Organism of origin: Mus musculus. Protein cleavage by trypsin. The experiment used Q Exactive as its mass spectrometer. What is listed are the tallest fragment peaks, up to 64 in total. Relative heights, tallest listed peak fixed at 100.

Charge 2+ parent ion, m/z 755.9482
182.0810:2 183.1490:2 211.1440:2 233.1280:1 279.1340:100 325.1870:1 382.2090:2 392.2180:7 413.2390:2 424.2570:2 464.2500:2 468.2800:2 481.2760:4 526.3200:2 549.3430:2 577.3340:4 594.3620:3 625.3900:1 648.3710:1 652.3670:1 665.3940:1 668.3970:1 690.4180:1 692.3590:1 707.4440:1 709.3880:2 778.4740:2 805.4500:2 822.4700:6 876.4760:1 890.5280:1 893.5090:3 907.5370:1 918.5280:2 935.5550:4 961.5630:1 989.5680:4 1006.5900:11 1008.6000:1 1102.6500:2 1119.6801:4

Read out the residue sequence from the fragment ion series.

The precursor m/z of 755.9482 at charge 2+ translates to a neutral mass of 1509.882 Da.

y ions in order from the C-terminus, measured from water plus a proton (19.018):
y1 182.0810: +163.0632 = Y
y2 279.1340: +97.0530 = P
y3 392.2180: +113.0840 = L/I
Step from the final y ion to the whole peptide (MH+): 1118.67 = unidentified residues

For the b series, read from the N-terminus and start from a proton (1.007):
b 382.2090: +381.2017 = unidentified residues
b 481.2760: +99.0670 = V
b 594.3620: +113.0860 = L/I
b 709.3880: +115.0260 = D
b 822.4700: +113.0820 = L/I
b 935.5550: +113.0850 = L/I
b 1006.5900: +71.0350 = A
b 1119.6801: +113.0901 = L/I
Spacing between the final b ion and MH+ minus water: 373.20 = unidentified residues

Result: {381.2017}VLDLLALLPY, incomplete where a mass is shown. Leu and Ile weigh the same, so both are written L.

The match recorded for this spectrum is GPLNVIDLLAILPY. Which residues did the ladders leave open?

381.2017: GPLN, 381.201 by calculation
Calculated mass 1509.881 Da; observed 1509.882 Da.

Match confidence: confident
Assigned peaks: 182.0810 is y1; 183.1490 is internal-PL-CO; 211.1440 is internal-PL; 279.1340 is y2; 325.1870 is internal-PLN; 382.2090 is b4; 392.2180 is y3; 413.2390 is internal-DLLA; 424.2570 is internal-PLNV; 464.2500 is b5-NH3; 481.2760 is b5; 577.3340 is b6-NH3; 594.3620 is b6; 652.3670 is internal-PLNVID; 692.3590 is b7-NH3; 709.3880 is b7; 805.4500 is b8-NH3; 822.4700 is b8; 918.5280 is b9-NH3; 935.5550 is b9; 989.5680 is b10-NH3; 1006.5900 is b10; 1102.6500 is b11-NH3; 1119.6801 is b11